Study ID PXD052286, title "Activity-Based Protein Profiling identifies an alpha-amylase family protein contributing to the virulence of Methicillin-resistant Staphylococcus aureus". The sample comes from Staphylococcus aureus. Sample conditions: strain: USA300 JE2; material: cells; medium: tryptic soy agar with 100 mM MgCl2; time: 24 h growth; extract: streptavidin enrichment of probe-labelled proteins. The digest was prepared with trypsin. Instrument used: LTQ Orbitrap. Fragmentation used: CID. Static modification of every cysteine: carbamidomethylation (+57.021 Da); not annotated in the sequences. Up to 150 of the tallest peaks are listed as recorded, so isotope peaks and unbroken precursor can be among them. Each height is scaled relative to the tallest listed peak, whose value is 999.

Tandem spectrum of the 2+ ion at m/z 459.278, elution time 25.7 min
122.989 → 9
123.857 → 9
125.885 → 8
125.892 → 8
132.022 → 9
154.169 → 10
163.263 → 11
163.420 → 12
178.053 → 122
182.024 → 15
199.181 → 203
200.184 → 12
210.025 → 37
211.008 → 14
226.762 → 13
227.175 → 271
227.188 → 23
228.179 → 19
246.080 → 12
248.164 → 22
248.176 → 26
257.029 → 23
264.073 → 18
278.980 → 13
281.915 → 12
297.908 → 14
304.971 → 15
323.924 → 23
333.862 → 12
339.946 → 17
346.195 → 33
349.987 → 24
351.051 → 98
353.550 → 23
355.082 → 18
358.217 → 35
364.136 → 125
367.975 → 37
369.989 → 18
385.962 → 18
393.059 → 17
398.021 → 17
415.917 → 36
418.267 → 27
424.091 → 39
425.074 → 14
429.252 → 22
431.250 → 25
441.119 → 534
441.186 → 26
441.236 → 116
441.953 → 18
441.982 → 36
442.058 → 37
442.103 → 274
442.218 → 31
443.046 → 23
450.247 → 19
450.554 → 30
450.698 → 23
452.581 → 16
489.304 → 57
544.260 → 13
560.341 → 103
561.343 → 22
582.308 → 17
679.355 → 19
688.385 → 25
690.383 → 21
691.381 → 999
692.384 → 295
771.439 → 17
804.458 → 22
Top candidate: IIMAASLAK - very high, 99%
Mods: none
Calculated mass: 916.5416 Da
Intensity explained: 48%
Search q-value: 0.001
Species: Staphylococcus aureus
Precursor neutral mass: 916.541 Da
Specificity: one end was not made by the enzyme
Residues the ladder does not order: S6-A8
Fragment matches: y7 at 691.381; y7 iso1 at 692.384; b2 at 227.175; a2 at 199.181; y6 at 560.341; y5 at 489.304; b3 at 358.217; y7++ at 346.195; y4 at 418.267; y6 iso1 at 561.343; y8 at 804.458; b4 at 429.252; b2 iso1 at 228.179; b8 at 771.439; a2 iso1 at 200.184